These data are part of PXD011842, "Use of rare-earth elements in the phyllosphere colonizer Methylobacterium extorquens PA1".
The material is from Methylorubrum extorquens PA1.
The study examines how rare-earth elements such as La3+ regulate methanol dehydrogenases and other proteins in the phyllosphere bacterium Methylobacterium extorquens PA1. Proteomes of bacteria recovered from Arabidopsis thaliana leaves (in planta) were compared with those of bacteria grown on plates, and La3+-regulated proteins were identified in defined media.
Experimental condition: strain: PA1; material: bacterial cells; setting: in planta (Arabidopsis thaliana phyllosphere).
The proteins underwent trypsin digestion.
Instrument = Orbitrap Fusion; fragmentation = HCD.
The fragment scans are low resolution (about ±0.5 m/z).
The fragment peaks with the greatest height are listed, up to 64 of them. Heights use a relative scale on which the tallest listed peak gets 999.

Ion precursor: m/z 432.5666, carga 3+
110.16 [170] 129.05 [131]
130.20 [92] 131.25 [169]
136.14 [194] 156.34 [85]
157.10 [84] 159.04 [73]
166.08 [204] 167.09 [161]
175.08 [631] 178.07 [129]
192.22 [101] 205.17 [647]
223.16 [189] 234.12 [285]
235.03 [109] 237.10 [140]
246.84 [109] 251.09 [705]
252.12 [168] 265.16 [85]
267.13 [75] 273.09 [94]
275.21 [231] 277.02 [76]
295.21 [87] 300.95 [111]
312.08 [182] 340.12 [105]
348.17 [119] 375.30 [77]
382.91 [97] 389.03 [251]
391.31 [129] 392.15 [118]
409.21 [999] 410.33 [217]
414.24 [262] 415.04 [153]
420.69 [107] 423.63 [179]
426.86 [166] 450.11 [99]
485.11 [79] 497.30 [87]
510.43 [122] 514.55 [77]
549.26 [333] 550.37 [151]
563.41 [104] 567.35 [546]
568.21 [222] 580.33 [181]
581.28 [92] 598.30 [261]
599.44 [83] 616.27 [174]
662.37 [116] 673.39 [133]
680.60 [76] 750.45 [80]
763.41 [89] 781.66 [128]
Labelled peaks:
mz,ion
110.16,immonium H
136.14,immonium Y
175.08,y1
205.17,y3^2
223.16,a2
251.09,b2
312.08,y2
391.31,y7^2
409.21,y3
410.33,y3+i
414.24,b3
426.86,precursor-H2O^3
567.35,y5
568.21,y5+i
598.30,b5-H2O
599.44,b5-H2O+i
616.27,b5
Rank 1: LHYTTLGTPHR
Assignment confidence: 99%
Modifications: none
Explained intensity: 49%
Backbone bonds with an ion: 8 of 10
Measured neutral mass: 1294.678 Da